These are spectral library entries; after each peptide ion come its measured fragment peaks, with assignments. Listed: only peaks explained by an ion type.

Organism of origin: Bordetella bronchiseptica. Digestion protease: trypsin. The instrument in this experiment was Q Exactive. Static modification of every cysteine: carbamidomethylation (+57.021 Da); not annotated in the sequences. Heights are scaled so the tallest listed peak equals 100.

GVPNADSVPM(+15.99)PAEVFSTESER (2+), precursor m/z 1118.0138
m=129.1023;h=8.4 = a2
m=175.1188;h=13.2 = y1
m=283.1400;h=38.3 = int. PNA
m=391.1941;h=8.8 = y3
m=398.1666;h=98.5 = int. PNAD
m=439.2298;h=5.2 = b5
m=485.2000;h=19.2 = int. PNADS
m=502.2248;h=5.1 = y4-H2O
m=584.2675;h=12.8 = int. PNADSV
m=623.2791;h=5.4 = b7-H2O
m=624.2636;h=7.3 = b7-NH3
m=641.2907;h=12.8 = b7
m=708.3156;h=10.9 = y6
m=712.3611;h=7.5 = a8
m=722.3450;h=5.2 = b8-H2O
m=740.3557;h=9.7 = b8
m=855.3826;h=11.1 = y7
m=954.4490;h=11.5 = y8
m=1083.4889;h=7.0 = y9
m=1251.5851;h=37.0 = y11
m=1431.6755;h=100.0 = y13-CH4SO
m=1477.6622;h=4.4 = y13-H2O
m=1495.6722;h=71.8 = y13
Confidence in the match: confident, 99%

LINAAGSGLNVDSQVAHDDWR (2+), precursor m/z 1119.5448
m=110.0717;h=14.7 = imm(H)
m=158.0921;h=16.2 = y1-NH3
m=175.1187;h=37.5 = y1
m=186.0872;h=17.6 = int. NA
m=199.1800;h=27.4 = a2
m=227.1744;h=17.0 = b2
m=228.1345;h=10.9 = int. IN
m=257.1225;h=17.5 = int. NAA
m=299.1713;h=16.1 = int. INA
m=341.2172;h=30.9 = b3
m=361.1977;h=100.0 = y2
m=370.2074;h=20.0 = int. INAA
m=412.2531;h=16.4 = b4
m=476.2249;h=11.5 = y3
m=591.2530;h=11.8 = y4
m=728.3087;h=32.7 = y5
m=799.3467;h=33.1 = y6
m=898.4082;h=11.4 = y7
m=1113.5050;h=27.5 = y9
m=1228.5291;h=28.5 = y10
m=1327.6113;h=16.2 = y11
m=1441.6440;h=22.7 = y12
m=1755.8068;h=11.1 = y16
Confidence in the match: confident, 99%

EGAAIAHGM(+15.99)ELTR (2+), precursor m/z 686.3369
m=102.0555;h=24.1 = a1
m=110.0718;h=100.0 = imm(H)
m=112.0875;h=11.2 = imm(R-NH3)
m=157.1340;h=11.1 = int. AI-CO
m=175.1194;h=50.4 = y1
m=185.1288;h=13.5 = int. AI
m=187.0714;h=20.0 = b2
m=195.0884;h=33.0 = int. HG
m=240.0976;h=17.6 = b3-H2O
m=258.1082;h=51.0 = b3
m=301.1511;h=14.2 = a4
m=311.1351;h=20.0 = b4-H2O
m=329.1462;h=44.3 = b4
m=389.2501;h=10.8 = y3
m=654.3382;h=11.1 = precursor-CH4SO²⁺
m=658.3560;h=48.4 = y6-CH4SO
m=722.3542;h=24.9 = y6
m=795.4136;h=45.8 = y7-CH4SO
m=859.4157;h=21.8 = y7
m=866.4485;h=65.9 = y8-CH4SO
m=930.4448;h=34.1 = y8
m=979.5312;h=10.4 = y9-CH4SO
Confidence in the match: confident, 99%

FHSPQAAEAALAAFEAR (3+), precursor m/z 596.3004
m=101.0714;h=38.2 = imm(Q)
m=102.0552;h=30.6 = imm(E)
m=110.0717;h=45.6 = imm(H)
m=120.0811;h=56.8 = imm(F)
m=157.1335;h=40.8 = int. AL-CO
m=158.0921;h=22.7 = y1-NH3
m=175.1192;h=43.2 = y1
m=185.1280;h=36.5 = int. AL
m=201.0862;h=17.3 = int. AE
m=226.1176;h=27.6 = int. PQ
m=246.1563;h=58.3 = y2
m=272.1229;h=19.6 = int. AAE
m=285.1346;h=23.7 = b2
m=522.2678;h=33.5 = y4
m=593.3042;h=71.2 = y5
m=664.3383;h=100.0 = y6
m=668.3148;h=21.8 = b6
m=777.4260;h=41.4 = y7
m=848.4594;h=25.9 = y8
m=868.3896;h=23.1 = b8
m=939.4269;h=20.1 = b9
m=1010.4657;h=29.5 = b10
Confidence in the match: confident, 99%

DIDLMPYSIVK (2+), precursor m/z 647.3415
m=104.0532;h=3.3 = imm(M)
m=129.1023;h=2.1 = y1-H2O
m=130.0863;h=2.5 = y1-NH3
m=136.0762;h=1.8 = imm(Y)
m=147.1127;h=5.4 = y1
m=201.1235;h=100.0 = a2
m=229.1184;h=29.5 = b2
m=233.1286;h=7.0 = int. PY-CO
m=246.1802;h=4.1 = y2
m=251.1017;h=1.8 = int. YS
m=261.1227;h=8.3 = int. PY
m=330.1450;h=12.5 = int. PYS-H2O
m=344.1457;h=38.8 = b3
m=348.1546;h=15.4 = int. PYS
m=359.2660;h=3.4 = y3
m=392.1636;h=1.9 = int. MPY
m=446.2976;h=7.5 = y4
m=457.2278;h=2.6 = b4
m=461.2402;h=6.0 = int. PYSI
m=560.3062;h=5.2 = int. PYSIV
m=706.4127;h=23.3 = y6
m=837.4511;h=6.0 = y7
m=950.5411;h=2.2 = y8
m=1065.5533;h=4.8 = y9
Confidence in the match: confident, 99%